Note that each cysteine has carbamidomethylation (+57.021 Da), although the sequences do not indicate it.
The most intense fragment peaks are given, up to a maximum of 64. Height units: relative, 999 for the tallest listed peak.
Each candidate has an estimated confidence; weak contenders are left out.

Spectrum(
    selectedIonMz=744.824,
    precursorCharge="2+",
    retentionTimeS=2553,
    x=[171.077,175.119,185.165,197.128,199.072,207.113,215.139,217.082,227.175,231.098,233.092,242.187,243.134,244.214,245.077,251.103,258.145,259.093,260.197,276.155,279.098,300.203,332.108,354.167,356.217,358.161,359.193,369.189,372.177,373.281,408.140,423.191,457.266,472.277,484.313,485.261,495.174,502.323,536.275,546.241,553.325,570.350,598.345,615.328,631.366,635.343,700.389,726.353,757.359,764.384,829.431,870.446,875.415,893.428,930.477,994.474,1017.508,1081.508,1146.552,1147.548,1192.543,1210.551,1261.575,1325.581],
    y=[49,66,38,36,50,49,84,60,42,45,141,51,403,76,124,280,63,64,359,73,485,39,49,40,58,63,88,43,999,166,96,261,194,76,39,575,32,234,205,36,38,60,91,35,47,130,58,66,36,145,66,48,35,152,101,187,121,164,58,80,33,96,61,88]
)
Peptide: YDESTEEVIM(+15.99)EK (0.99)
Modified residues: oxidation on M10
Theoretical neutral mass: 1487.6338 Da
Intensity explained: 42%
Cleavages seen: 10 of 11
Protein match: Villidin, putative (EHI_021270, C4M042)
Location: 930-941
Taxon: Entamoeba histolytica
Ion assignments: {"a2": 251.103, "y2-18": 258.145, "y2": 276.155, "b2": 279.098, "int(DES)": 332.108, "int(EEV)": 358.161, "y3-64": 359.193, "b3": 408.140, "y3": 423.191, "y4-64": 472.277, "b4": 495.174, "y4": 536.275, "y5": 635.343, "y6-64": 700.389, "y6": 764.384, "y7-64": 829.431, "y7-18": 875.415, "y7": 893.428, "y8-64": 930.477, "y8": 994.474, "y9-64": 1017.508, "y9": 1081.508, "y10-64": 1146.552, "y10-64 M+1": 1147.548, "y10-18": 1192.543, "y10": 1210.551, "y11-64": 1261.575, "y11": 1325.581}

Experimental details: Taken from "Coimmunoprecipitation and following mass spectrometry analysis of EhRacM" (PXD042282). The origin of the sample is Entamoeba histolytica HM-1:IMSS. Recorded for this sample: strain: HM-1:IMSS; material: trophozoites; genotype: empty vector (pEhEx-HA mock); treatment: DSP crosslinking; medium: BIS medium; extract: anti-HA co-immunoprecipitation eluate. The protease here was trypsin. Run on Orbitrap Fusion Lumos.